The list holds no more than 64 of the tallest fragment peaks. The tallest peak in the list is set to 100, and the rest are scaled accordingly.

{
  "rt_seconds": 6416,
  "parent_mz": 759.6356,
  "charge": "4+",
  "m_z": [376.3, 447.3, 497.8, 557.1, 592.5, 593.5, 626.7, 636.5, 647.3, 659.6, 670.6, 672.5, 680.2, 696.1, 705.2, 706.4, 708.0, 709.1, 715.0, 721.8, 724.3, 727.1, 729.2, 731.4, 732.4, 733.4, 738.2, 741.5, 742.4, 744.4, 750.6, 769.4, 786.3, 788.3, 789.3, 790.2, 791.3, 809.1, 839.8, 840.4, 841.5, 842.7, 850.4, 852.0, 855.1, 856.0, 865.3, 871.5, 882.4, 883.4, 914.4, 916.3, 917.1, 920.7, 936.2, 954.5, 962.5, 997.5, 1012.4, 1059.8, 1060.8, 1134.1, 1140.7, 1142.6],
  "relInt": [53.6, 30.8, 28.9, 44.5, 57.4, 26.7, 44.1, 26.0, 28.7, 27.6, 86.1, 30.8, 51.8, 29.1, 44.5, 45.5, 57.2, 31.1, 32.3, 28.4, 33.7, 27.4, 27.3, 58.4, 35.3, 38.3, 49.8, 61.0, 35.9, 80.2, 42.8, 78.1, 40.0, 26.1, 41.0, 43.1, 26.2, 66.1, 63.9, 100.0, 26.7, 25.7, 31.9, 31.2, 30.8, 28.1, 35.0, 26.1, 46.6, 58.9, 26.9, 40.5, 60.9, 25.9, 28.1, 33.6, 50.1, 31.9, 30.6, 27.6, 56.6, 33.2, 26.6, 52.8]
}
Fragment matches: 497.8 [y10^2], 672.5 [y6], 769.4 [y7], 839.8 [y17^2], 840.4 [y8], 841.5 [y8 M+1], 883.4 [y18^2], 962.5 [y20^2], 1134.1 [b21^2]
Rank 1: [TMT6plex]-DLEVLAEIASSPAGQTDDPGAPDGPDLR - 90%
Modifications: a TMT 6/10/11-plex tag on the N-terminus
Molecular formula: C126[13C]4H208N33[15N]O49
Theoretical neutral mass: 3034.4934 Da
Error: +6.5 ppm
Intensity explained: 18%
Backbone bonds with an ion: 7 of 27
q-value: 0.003
Residues whose order the peaks leave open: D1-I8, A9-S10, P12-D18, P19-G20, D23-R28

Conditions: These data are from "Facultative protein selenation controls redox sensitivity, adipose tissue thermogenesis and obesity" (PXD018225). Taxon: Mus musculus. Proteolysis was carried out with trypsin. Instrument: LTQ Orbitrap Velos (fragmentation by CID). Low-resolution MS/MS; allow 0.5 m/z on fragment masses.